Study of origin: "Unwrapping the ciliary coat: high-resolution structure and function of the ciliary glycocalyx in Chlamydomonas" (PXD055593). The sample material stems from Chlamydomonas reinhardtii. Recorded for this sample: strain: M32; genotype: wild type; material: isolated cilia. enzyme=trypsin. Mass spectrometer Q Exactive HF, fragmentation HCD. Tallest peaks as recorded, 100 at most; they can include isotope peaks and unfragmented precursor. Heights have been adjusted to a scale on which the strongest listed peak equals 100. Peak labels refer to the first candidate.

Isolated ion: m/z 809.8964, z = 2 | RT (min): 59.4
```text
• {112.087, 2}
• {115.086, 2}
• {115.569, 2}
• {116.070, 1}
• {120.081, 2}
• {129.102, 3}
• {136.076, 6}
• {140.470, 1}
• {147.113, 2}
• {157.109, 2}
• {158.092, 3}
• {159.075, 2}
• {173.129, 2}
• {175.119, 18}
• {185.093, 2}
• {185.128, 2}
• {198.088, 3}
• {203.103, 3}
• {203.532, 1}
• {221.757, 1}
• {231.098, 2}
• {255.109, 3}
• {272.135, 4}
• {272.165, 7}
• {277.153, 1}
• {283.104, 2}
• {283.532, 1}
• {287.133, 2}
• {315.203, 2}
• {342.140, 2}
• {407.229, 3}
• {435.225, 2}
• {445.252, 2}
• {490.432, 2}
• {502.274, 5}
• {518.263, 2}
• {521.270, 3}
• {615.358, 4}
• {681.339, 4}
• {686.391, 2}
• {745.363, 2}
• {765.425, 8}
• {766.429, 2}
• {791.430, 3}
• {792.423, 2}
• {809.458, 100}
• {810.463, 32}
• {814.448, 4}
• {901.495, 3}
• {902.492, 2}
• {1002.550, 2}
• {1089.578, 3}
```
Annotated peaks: 175.119: y1; 445.252: y5; 502.274: y6; 615.358: y7; 686.391: y8; 814.448: y10; 901.495: y11; 1002.550: y12; 1089.578: y13; 231.098: b2; 157.109: y1-H2O; 158.092: y1-NH3; 272.135: y3-NH3; 203.103: a2; 287.133: internal-SGAA; 112.087: imm. R-NH3; 902.492: y11 iso1
Assignment: TEGGGGASTSGAALGGVGGR
Certainty: 99%
PTMs: none | Molecular formula: C63H107N23O27 | Error: +4.7 ppm | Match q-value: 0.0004 | Protein match: EML-like second beta-propeller domain-containing protein (CHLRE_06g303400v5, A0A2K3DR49) | Position in protein: 1690-1709 | Protein's organism: Chlamydomonas reinhardtii | Residues the ladder does not order: T1-E2, G3-A7, G11-A12, G16-G19